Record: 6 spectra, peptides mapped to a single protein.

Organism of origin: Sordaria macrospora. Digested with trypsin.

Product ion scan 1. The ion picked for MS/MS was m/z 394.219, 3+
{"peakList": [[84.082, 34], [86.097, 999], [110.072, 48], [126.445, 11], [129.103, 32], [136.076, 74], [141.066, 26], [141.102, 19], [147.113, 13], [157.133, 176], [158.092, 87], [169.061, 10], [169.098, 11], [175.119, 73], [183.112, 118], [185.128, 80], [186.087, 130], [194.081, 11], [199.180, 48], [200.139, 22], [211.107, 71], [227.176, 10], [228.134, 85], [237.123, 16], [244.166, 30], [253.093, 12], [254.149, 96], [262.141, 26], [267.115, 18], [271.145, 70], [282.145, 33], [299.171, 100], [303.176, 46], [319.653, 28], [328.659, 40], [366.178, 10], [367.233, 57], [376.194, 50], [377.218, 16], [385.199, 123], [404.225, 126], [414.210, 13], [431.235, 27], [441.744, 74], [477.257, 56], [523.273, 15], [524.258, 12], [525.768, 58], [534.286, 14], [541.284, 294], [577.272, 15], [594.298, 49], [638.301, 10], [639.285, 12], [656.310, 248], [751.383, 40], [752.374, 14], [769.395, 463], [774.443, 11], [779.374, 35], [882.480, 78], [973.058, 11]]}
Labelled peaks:
ion	m/z
y1 +R	175.119
y2 +Q	303.176
y3 +T	404.225
y4 +H	541.284
y4 2+	271.145
y5 +D	656.310
y5 2+	328.659
y6 +L	769.395
y6 2+	385.199
y7 +I	882.480
y7 2+	441.744
y8 2+ +A	477.257
y9 2+ +N	534.286
b2 +LN	228.134
b3 +A	299.171
y1-NH3	158.092
y4-H2O	523.273
y4-NH3	524.258
y4-H2O 2+	262.141
y5-H2O	638.301
y5-NH3	639.285
y5-H2O 2+	319.653
y6-H2O	751.383
y6-NH3	752.374
y6-H2O 2+	376.194
y9-NH3 2+	525.768
b2-NH3	211.107
b3-NH3	282.145
a2	200.139
int. AI-CO	157.133
int. AI	185.128
int. NA	186.087
int. IL-CO	199.180
int. IL	227.176
int. DH	253.093
int. LDH	366.178
immonium L/I	86.097
immonium H	110.072
Hits:
1. LNAILDHTQR: 99%

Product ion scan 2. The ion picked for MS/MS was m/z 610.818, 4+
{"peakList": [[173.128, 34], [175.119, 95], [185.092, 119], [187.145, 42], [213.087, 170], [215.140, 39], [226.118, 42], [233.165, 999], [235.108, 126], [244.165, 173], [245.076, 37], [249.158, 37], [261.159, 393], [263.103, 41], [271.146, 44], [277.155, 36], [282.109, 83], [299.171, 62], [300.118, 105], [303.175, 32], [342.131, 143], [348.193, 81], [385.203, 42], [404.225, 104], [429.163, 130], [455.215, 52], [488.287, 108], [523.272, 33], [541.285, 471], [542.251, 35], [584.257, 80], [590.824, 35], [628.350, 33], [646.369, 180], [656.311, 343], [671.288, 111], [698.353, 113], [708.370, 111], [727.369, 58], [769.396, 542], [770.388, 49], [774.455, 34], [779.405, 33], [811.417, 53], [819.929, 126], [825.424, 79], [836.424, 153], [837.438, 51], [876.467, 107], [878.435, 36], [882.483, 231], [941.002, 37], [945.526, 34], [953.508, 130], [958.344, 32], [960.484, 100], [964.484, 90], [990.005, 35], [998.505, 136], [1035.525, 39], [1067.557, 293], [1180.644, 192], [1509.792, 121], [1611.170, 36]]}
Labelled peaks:
ion	m/z
y1 +R	175.119
y2 +Q	303.175
y3 +T	404.225
y4 +H	541.285
y4 2+	271.146
y5 +D	656.311
y6 +L	769.396
y6 2+	385.203
y7 +I	882.483
y8 +A	953.508
y9 +N	1067.557
y10 +L	1180.644
y10 2+	590.824
y13 +SNK	1509.792
y14 2+ +E	819.929
y15 2+ +L	876.467
y16 2+ +E	941.002
y17 2+ +D	998.505
y18 3+ +P	698.353
y19 3+ +S	727.369
b2 +LF	261.159
b3 +S	348.193
b15 2+	836.424
y4-H2O	523.272
y11-NH3 2+	646.369
y14-NH3 2+	811.417
y17-NH3 2+	990.005
b5-H2O	542.251
a2	233.165
int. SP	185.092
int. PD	213.087
int. FS	235.108
int. DE	245.076
int. SPD-H2O	282.109
int. LNA	299.171
int. SPD	300.118
int. PDE	342.131
int. SPDE	429.163
int. PDEL	455.215
int. PDELE	584.257
int. PDELES	671.288
Hits:
1. LFSPDELESNKLNAILDHTQR: 99%

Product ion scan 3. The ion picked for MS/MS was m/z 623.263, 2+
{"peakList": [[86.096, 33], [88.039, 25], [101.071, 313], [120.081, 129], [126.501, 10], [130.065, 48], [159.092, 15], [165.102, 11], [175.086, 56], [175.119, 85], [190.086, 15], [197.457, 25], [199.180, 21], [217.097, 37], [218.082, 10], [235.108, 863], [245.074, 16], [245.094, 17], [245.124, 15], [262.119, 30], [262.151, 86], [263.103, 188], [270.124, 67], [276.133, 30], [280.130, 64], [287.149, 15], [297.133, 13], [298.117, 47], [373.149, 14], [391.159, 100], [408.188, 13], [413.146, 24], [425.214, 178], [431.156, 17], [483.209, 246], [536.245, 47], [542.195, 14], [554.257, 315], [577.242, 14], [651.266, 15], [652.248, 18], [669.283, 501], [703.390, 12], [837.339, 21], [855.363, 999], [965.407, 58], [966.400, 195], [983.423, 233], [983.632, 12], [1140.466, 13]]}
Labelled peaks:
ion	m/z
y1 +R	175.119
y2 +S	262.151
y3 +Y	425.214
y4 +E	554.257
y5 +D	669.283
y6 +W	855.363
y7 +Q	983.423
b2 +DF	263.103
b3 +Q	391.159
b4 +W	577.242
y2-NH3	245.124
y3-NH3	408.188
y4-H2O	536.245
y7-H2O	965.407
y7-NH3	966.400
y7-H2O 2+	483.209
b2-H2O	245.094
b3-H2O	373.149
a1	88.039
a2	235.108
int. FQ	276.133
int. WDE-H2O	413.146
int. WDE	431.156
immonium Q	101.071
immonium F	120.081
immonium W	159.092
Hits:
1. DFQWDEYSR: 99%

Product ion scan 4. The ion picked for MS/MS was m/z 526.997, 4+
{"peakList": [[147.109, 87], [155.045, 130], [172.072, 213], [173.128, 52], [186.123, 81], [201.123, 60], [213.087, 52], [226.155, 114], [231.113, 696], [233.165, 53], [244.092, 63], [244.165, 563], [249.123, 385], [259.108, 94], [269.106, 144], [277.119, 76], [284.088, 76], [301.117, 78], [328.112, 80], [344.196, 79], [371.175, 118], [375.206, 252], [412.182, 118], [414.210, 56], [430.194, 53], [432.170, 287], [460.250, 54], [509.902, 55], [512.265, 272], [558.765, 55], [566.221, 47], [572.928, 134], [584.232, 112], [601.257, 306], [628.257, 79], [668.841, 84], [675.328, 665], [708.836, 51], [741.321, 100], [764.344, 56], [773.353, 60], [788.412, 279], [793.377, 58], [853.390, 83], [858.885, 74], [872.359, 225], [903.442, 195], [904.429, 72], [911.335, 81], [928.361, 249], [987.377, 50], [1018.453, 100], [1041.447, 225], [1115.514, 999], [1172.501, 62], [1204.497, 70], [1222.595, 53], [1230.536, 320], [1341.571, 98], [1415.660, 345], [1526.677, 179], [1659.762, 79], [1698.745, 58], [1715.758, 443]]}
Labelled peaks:
ion	m/z
y2 +PK	244.165
y3 +M	375.206
y4 +H	512.265
y5 +Y	675.328
y6 +I	788.412
y7 +D	903.442
y8 +D	1018.453
y9 +P	1115.514
y10 +D	1230.536
y12 +GK	1415.660
y15 +GNE	1715.758
b2 +EF	277.119
y2-H2O	226.155
y13-H2O	1526.677
y13-NH3 2+	764.344
y15-NH3	1698.745
b2-H2O	259.108
a2	249.123
int. GN	172.072
int. GK	186.123
int. DP	213.087
int. NE	244.092
int. HM	269.106
int. DPD	328.112
int. IYH	414.210
int. EGKD	430.194
int. YHM	432.170
int. PDDIYH	741.321
Hits:
1. EFIGNEGKDPDDIYHMPK: 99%

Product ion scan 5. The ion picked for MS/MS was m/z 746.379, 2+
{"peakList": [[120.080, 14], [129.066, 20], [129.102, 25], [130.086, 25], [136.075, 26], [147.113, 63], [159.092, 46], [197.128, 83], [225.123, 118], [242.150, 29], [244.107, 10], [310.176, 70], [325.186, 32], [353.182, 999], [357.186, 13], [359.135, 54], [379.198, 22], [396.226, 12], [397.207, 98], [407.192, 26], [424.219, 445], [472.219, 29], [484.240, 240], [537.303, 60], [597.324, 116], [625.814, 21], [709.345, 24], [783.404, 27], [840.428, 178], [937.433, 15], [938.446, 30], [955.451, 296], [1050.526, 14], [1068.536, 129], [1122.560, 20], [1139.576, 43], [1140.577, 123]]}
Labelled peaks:
ion	m/z
y1 +K	147.113
y2 +Y	310.176
y3 +S	397.207
y4 +S	484.240
y5 +L	597.324
y6 +W	783.404
y7 +G	840.428
y8 +D	955.451
y9 +L	1068.536
y10 +A	1139.576
b2 +[Gln->pyro-Glu]-QL	225.123
b3 +Q	353.182
b4 +A	424.219
b5 +L	537.303
b7 +DG	709.345
y1-H2O	129.102
y1-NH3	130.086
y3-H2O	379.198
y8-H2O	937.433
y9-H2O	1050.526
b4-NH3	407.192
a2	197.128
a3	325.186
a4	396.226
int. LQ	242.150
int. GW	244.107
int. DGW	359.135
int. LDGW	472.219
immonium Y	136.075
immonium W	159.092
Hits:
1. [Gln->pyro-Glu]-QLQALDGWLSSYK: 99%

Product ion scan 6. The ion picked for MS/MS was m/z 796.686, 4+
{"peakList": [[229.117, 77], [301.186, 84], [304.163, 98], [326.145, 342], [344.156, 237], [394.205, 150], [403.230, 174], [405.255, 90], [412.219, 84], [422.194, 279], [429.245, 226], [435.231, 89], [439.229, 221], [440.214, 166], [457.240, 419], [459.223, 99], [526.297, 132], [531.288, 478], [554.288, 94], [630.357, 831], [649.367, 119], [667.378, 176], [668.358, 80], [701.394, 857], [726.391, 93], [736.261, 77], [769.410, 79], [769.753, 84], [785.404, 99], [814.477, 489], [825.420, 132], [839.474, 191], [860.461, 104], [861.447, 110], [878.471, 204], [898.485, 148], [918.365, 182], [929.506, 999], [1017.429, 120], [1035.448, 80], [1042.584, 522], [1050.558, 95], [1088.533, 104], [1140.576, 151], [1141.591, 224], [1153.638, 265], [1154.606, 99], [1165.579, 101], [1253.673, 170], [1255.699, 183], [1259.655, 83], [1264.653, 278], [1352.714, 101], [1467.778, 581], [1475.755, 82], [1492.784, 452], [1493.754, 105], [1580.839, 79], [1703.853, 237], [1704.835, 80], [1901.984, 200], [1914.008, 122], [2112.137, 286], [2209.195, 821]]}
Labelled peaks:
ion	m/z
y2 +ER	304.163
y3 +V	403.230
y4 +Q	531.288
y5 +V	630.357
y6 +A	701.394
y7 +L	814.477
y8 +D	929.506
y9 +L	1042.584
y11 +NV	1255.699
y13 +PD	1467.778
y17	1901.984
y19 +PL	2112.137
y20 +P	2209.195
y21 2+ +P	1153.638
y21 3+	769.410
b4	344.156
b5 +I	457.240
b6 +P	554.288
b7 +I	667.378
b9 +PN	878.471
y12-H2O	1352.714
b4-H2O	326.145
b5-H2O	439.229
b5-NH3	440.214
b7-H2O	649.367
b9-H2O	860.461
b9-NH3	861.447
b18-H2O 2+	898.485
a5	429.245
a6	526.297
int. LD	229.117
Hits:
1. GGTQIPIPNPPPLPSHLPDNVLDLAVQVER: 99%

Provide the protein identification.
Phosphoketolase (SMACR_08757, A0A8S8ZI24).

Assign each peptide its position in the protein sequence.
GGTQIPIPNPPPLPSHLPDNVLDLAVQVER (2-31), QLQALDGWLSSYK (347-359), LFSPDELESNKLNAILDHTQR (437-457), LNAILDHTQR (448-457), DFQWDEYSR (458-466), EFIGNEGKDPDDIYHMPK (795-812).

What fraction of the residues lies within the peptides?
Coverage 11% (91/814 residues).